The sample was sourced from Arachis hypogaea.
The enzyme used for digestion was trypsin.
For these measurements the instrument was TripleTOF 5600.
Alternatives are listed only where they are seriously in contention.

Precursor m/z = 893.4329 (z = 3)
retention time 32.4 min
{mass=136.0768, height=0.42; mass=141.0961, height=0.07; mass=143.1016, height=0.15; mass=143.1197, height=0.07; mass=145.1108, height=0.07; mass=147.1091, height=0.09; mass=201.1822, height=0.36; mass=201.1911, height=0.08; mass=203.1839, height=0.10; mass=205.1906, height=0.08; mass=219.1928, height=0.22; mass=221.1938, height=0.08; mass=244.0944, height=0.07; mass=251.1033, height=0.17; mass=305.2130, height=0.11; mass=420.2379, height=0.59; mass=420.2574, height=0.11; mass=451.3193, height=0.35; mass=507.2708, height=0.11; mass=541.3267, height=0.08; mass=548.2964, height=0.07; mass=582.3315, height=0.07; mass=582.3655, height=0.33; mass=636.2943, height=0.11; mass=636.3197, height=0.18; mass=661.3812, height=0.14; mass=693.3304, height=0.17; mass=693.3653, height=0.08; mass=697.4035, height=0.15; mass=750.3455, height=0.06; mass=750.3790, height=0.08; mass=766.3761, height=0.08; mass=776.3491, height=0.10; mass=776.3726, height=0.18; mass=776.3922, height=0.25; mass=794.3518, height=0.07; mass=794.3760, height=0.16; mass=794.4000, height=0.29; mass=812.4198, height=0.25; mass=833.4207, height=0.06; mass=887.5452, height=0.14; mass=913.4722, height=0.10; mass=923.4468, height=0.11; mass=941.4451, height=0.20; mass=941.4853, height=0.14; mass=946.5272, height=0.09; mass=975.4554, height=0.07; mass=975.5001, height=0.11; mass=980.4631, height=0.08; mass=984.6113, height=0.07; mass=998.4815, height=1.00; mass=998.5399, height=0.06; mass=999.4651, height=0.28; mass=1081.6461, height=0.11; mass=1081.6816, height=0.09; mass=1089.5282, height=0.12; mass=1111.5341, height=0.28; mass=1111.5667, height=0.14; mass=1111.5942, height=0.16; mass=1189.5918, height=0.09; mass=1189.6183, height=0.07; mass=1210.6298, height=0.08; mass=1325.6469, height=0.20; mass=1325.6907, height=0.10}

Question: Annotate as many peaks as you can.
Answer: 136.0768 is Y immonium | 305.2130 is cleaved tag | 420.2379 is b1 | 451.3193 is y1 | 507.2708 is b2 | 582.3655 is y2 | 636.3197 is b3 | 693.3304 is b4 | 776.3726 is b5-H2O | 794.3760 is b5 | 794.4000 is y4-H2O | 812.4198 is y4 | 923.4468 is b6-H2O | 941.4451 is b6 | 980.4631 is b7-H2O | 998.4815 is b7 | 1089.5282 is y6 | 1111.5667 is b8 | 1210.6298 is b9 | 1325.6469 is b10

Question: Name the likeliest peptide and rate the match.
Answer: {"(+304.21)-DSEGTFGIVDYTNYDDMK(+304.21)": 0.99}

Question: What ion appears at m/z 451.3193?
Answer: For m/z 451.3193, the assignment is y1: the last residue (K), charge 1+.

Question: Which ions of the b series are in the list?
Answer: b1, b2, b3, b4, b5, b6, b7, b8, b9 and b10.

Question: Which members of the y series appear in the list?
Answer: y1, y2, y4 and y6.

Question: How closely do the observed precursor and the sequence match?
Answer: The m/z calculates to 893.4299, so the error is +3.4 ppm.